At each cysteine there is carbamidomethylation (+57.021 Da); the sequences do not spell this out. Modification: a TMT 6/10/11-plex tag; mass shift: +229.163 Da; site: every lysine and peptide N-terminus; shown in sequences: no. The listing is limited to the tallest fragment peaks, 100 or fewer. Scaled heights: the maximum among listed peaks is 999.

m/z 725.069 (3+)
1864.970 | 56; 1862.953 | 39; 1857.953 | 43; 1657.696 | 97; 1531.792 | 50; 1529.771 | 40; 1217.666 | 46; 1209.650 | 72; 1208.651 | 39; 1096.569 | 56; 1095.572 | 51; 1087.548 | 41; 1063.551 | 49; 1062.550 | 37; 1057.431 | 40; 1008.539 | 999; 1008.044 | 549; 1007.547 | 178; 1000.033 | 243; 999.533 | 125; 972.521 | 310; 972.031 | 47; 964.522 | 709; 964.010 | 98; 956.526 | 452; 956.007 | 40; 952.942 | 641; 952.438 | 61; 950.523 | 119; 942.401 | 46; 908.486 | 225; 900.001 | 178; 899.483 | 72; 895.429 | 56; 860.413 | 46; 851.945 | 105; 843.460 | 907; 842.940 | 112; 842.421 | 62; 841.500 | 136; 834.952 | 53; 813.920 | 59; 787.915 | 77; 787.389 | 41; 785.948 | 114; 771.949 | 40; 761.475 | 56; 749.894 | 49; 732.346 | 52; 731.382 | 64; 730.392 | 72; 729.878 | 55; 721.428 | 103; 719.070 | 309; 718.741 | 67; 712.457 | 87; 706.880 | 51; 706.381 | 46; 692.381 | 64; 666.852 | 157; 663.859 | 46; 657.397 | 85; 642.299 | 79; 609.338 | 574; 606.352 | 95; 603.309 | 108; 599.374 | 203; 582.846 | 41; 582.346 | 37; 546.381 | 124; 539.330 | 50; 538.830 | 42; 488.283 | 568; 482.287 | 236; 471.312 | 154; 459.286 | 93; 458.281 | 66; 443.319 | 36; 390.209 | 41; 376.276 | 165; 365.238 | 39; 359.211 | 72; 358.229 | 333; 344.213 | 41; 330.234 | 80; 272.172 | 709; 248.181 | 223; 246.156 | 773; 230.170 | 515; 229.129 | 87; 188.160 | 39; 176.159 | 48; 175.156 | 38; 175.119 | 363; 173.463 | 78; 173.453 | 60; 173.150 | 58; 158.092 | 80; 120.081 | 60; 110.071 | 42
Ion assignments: 175.119 -> y1 +R; 246.156 -> y2 +A; 488.283 -> y4 +LE; 603.309 -> y5 +D; 732.346 -> y6 +E; 860.413 -> y7 +Q; 1217.666 -> y8 +K; 609.338 -> y8^2+; 666.852 -> y9^2+ +D; 787.915 -> y11^2+ +LE; 851.945 -> y12^2+ +Q; 908.486 -> y13^2+ +L; 358.229 -> b1 +Q; 471.312 -> b2 +L; 599.374 -> b3 +Q; 712.457 -> b4 +L; 841.500 -> b5 +E; 956.526 -> b6 +D; 657.397 -> b7^2+ +K; 721.428 -> b8^2+ +Q; 785.948 -> b9^2+ +E; 843.460 -> b10^2+ +D; 900.001 -> b11^2+ +L; 964.522 -> b12^2+ +E; 1000.033 -> b13^2+ +A; 158.092 -> y1-17; 229.129 -> y2-17; 842.940 -> y12-18^2+; 899.483 -> y13-18^2+; 582.346 -> b3-17; 834.952 -> b10-17^2+; 956.007 -> b12-17^2+; 330.234 -> a1; 443.319 -> a2; 719.070 -> precursor-18^3+; 730.392 -> internal EDKQ; 230.170 -> cleaved tag
Rank 1: QLQLEDKQEDLEAR
ID confidence: 0.99
Alternatives: none close
Calculated mass: 2172.1792 Da
Explained intensity: 54%
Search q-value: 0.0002
Residues the ladder does not order: none

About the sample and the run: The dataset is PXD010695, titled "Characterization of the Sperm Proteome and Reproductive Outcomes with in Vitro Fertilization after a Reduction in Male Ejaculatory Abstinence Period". Taxon: Homo sapiens. Sample details: material: sperm from semen; clinical group: normal. Protease for the digest: trypsin. These are HCD spectra acquired on Orbitrap Fusion.